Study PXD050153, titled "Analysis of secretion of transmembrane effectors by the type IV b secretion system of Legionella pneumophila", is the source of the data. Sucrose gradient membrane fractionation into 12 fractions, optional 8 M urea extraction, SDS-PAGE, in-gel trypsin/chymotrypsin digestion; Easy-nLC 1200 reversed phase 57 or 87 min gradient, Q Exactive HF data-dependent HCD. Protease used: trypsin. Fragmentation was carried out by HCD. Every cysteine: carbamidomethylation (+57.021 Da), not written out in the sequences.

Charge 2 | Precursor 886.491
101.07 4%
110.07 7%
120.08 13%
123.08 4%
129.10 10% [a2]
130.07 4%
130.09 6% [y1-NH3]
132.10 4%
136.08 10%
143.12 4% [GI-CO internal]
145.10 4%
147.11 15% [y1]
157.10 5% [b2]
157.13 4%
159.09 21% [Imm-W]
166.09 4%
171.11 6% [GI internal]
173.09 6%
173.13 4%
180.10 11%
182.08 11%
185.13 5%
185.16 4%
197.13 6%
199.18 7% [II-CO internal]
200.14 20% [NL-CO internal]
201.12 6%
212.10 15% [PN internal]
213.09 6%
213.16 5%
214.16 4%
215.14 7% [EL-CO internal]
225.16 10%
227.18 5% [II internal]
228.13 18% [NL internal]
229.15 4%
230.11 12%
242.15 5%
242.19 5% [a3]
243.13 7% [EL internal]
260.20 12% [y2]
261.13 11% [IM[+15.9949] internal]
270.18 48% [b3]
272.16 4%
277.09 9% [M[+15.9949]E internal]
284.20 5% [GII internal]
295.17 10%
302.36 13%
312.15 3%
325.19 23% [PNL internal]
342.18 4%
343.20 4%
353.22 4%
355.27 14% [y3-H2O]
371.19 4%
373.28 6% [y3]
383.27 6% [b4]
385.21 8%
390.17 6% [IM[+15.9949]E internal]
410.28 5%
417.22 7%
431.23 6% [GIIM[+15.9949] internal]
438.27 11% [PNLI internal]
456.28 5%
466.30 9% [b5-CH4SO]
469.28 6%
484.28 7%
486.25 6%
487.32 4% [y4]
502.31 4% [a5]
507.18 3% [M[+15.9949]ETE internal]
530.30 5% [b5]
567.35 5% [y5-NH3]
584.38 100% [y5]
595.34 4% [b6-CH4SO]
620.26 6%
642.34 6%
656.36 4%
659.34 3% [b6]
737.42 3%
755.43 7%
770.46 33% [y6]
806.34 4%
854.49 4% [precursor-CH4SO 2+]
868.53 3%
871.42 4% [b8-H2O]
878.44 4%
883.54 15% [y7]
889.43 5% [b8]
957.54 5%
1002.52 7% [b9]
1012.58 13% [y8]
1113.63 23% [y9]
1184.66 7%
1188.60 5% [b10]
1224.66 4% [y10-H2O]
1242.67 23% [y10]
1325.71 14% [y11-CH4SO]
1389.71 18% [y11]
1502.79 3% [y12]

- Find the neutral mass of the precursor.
  (m/z − 1.00728) × 2 = 1770.967 Da.

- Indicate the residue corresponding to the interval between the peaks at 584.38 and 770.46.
  The spacing of 186.08 matches tryptophan (W), whose residue mass is 186.08.

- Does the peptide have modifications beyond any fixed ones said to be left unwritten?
  Yes, the peptide is modified: oxidation on M5.

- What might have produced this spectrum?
  VGIIM[+15.9949]ETELWPNLIK (99%)

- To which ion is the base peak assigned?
  That's y5 at m/z 584.38, in other words the last 5 residues (PNLIK), charge 1+.

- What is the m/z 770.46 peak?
  At m/z 770.46: y6, corresponding to the last 6 residues (WPNLIK), charge 1+.

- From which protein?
  3-deoxy-D-manno-octulosonic acid transferase (JBJ86_05695, A0AAN5PH34), residues 124 to 138; number of other genes with the same peptide: 1.